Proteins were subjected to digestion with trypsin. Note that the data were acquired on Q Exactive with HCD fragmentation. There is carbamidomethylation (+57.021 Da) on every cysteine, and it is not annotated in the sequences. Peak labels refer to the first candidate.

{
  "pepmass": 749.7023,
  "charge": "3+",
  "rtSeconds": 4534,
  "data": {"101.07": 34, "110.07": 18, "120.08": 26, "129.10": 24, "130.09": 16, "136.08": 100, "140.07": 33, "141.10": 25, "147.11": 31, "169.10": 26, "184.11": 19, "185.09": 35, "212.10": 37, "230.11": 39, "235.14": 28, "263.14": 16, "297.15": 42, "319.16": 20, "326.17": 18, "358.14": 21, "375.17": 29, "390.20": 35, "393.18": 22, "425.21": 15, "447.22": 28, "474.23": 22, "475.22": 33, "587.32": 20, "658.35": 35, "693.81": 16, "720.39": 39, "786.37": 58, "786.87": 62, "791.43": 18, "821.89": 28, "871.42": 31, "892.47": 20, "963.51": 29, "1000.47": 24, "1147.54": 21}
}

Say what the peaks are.
- imm. Y, 136.08
- y15^2 13C, 786.87
- y15^2, 786.37
- internal PAQ, 297.15
- b2, 230.11
- b2-H2O, 212.10
- y4, 390.20
- b6-H2O, 658.35
- a1, 101.07
- b4-NH3, 475.22
- y1, 147.11
- y9, 871.42
- b3-H2O, 375.17
- y16^2, 821.89
- internal YV-CO, 235.14
- internal AP, 169.10
- imm. F, 120.08
- internal AP-CO, 141.10
- y1-H2O, 129.10
- y10, 1000.47
- b4-H2O, 474.23
- b3, 393.18
- y11, 1147.54
- y3, 319.16
- b5-H2O, 587.32
- imm. H, 110.07
- y13-NH3^2, 693.81
- internal YV, 263.14
- y1-NH3, 130.09
- internal PAQQ, 425.21

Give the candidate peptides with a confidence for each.
QTYVIAPAQQFEGSHTVAGDK [0.99]